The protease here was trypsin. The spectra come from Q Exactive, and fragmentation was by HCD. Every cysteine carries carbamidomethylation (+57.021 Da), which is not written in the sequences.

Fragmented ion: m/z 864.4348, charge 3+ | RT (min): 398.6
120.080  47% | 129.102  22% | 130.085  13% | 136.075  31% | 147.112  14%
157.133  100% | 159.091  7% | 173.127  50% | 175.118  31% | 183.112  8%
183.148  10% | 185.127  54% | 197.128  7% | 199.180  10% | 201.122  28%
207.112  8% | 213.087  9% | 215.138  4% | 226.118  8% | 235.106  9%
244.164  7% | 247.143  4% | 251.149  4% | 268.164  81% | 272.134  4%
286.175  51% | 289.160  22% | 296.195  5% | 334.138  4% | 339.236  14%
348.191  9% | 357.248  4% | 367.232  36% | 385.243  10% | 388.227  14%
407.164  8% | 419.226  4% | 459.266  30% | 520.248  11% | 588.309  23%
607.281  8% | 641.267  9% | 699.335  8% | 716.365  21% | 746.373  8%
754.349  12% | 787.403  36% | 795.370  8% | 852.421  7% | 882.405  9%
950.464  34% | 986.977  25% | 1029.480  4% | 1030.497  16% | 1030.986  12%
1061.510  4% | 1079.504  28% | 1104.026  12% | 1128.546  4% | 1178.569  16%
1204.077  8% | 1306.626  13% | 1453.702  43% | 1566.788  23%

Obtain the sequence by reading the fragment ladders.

The 3+ precursor at m/z 864.4348 corresponds to a neutral mass of 2590.283 Da.

y ions read from the C-terminal end; the starting point is water plus a proton (19.018):
y1 175.118: +156.100 = R
y2 289.160: +114.042 = N
y3 388.227: +99.067 = V
y4 459.266: +71.039 = A
y5 588.309: +129.043 = E
y6 716.365: +128.056 = Q
y7 787.403: +71.038 = A
y8 950.464: +163.061 = Y
y9 1079.504: +129.040 = E
y10 1178.569: +99.065 = V
y11 1306.626: +128.057 = Q
y12 1453.702: +147.076 = F
y13 1566.788: +113.086 = L/I
The whole peptide (MH+) lies 1024.50 above the last y ion, matching a gap of unknown composition

We read the b series from the N-terminus, starting from a proton (1.007):
b2 185.127: +184.120 = a gap, perhaps A + L/I
b3 286.175: +101.048 = T
b4 385.243: +99.068 = V

The complement of y 1566.788 lies 640.27 from b 385.243: a gap of unknown composition

From these steps alone: [gap 184.120]TV[gap 640.27]LFQVEYAQEAVNR. L stands for leucine or isoleucine, which have the same mass.

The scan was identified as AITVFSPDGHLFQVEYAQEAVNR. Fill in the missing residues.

Gap 184.120 -> AI (184.121)
Gap 640.27 -> FSPDGH (640.261)
Peptide mass: 2590.282 Da (calculated).

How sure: 99%
Ions assigned:
175.12,y1+
289.16,y2+
388.23,y3+
459.27,y4+
588.31,y5+
716.37,y6+
787.40,y7+
950.46,y8+
1079.50,y9+
1178.57,y10+
1306.63,y11+
1453.70,y12+
1566.79,y13+
852.42,y14++
986.98,y17++
1030.50,y18++
1104.03,y19++
1204.08,y21++
185.13,b2+
286.18,b3+
385.24,b4+
272.13,y2-NH3+
699.34,y6-NH3+
1061.51,y9-H2O+
268.16,b3-H2O+
367.23,b4-H2O+
157.13,a2+
357.25,a4+
173.13,TV-CO internal
183.11,TV-H2O internal
197.13,IT-H2O internal
201.12,TV internal
207.11,FS-CO internal
213.09,PD internal
215.14,IT internal
235.11,FS internal
247.14,VF internal
251.15,HL internal
348.19,TVF internal
407.16,PDGH internal
520.25,PDGHL internal
120.08,Imm-F
136.08,Imm-Y